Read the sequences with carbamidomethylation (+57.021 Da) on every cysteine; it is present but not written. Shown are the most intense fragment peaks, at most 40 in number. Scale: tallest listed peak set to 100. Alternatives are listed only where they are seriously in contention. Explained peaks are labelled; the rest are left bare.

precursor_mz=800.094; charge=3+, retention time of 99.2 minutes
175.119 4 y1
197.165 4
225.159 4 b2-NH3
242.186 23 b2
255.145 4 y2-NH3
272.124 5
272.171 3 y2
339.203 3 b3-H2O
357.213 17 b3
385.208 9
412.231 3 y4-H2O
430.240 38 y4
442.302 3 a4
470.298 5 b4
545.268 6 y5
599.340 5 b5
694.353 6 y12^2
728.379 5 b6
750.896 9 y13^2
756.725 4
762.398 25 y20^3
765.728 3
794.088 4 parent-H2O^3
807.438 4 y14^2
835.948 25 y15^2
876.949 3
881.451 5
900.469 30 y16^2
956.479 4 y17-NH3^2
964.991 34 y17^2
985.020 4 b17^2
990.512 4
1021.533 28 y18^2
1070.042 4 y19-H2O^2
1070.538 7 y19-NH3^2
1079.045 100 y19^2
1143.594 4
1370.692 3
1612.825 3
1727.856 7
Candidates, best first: {"LKDLEEGILALMRELEDGTPR": 0.99}
Formula: C103H176N28O35S
Calculated mass: 2397.2574 Da
Share of listed intensity explained: 88%
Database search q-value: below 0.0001
Neutral mass: 2397.260 Da
Residues whose order the peaks leave open: A10-E16, G18-T19

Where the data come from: Source organism: Bos taurus. Sample details: material: anterior pituitary; time: 21 weeks of age. Proteins were proteolysed with trypsin. Instrument = Q Exactive HF; fragmentation = HCD.